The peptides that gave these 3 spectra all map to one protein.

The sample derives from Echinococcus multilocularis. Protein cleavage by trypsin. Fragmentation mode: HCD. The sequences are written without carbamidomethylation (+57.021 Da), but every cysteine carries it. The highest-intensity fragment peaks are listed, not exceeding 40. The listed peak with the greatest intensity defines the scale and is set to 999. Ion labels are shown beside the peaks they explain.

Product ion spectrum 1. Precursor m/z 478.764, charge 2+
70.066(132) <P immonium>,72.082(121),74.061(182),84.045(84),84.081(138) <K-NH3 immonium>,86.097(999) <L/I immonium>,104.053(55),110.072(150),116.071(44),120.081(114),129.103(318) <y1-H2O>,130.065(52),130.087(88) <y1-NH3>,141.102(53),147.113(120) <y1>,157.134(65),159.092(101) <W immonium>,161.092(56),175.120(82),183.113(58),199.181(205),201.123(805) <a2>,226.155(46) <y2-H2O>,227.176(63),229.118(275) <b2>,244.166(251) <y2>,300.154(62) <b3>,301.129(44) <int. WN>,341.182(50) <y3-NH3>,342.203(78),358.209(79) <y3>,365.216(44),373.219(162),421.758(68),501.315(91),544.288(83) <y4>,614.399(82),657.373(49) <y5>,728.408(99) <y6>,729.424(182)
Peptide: DLALWNPK [99%]

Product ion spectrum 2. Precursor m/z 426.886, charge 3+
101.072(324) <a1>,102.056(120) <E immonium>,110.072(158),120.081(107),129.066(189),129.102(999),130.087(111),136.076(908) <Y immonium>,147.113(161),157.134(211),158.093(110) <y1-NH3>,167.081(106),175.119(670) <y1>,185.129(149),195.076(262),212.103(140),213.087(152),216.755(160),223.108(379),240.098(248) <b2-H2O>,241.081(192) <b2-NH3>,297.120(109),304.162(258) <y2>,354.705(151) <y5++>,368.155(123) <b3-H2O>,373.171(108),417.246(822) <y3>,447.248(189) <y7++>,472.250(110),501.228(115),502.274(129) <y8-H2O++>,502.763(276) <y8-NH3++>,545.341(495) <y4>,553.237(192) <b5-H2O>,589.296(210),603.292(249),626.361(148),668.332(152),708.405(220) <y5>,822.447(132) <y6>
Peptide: QEQANYKLER [99%]

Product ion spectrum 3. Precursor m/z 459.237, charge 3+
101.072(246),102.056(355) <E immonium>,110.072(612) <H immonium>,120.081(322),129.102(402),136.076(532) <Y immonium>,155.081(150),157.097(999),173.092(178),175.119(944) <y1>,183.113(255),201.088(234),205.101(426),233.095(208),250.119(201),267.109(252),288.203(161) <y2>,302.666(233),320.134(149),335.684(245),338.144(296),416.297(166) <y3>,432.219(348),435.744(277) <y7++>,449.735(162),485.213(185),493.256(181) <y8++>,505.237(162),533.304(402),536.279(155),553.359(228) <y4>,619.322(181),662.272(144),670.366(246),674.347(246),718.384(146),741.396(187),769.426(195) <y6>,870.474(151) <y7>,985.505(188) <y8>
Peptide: LNYDTSEHKLR [99%]
Probable co-eluting peptide: EHAFVEDDGAER, charge 3, m/z 458.87; its peaks: 267.109 b2; 338.144 b3; 432.219 y4; 485.213 b4; 662.272 y6

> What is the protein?
U1 small nuclear ribonucleoprotein 70 kDa (EmuJ_001019100, A0A068YGP8).

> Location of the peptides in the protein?
QEQANYKLER (73-82), DLALWNPK (83-90), LNYDTSEHKLR (108-118).

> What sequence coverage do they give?
Coverage 10% (29/291 residues).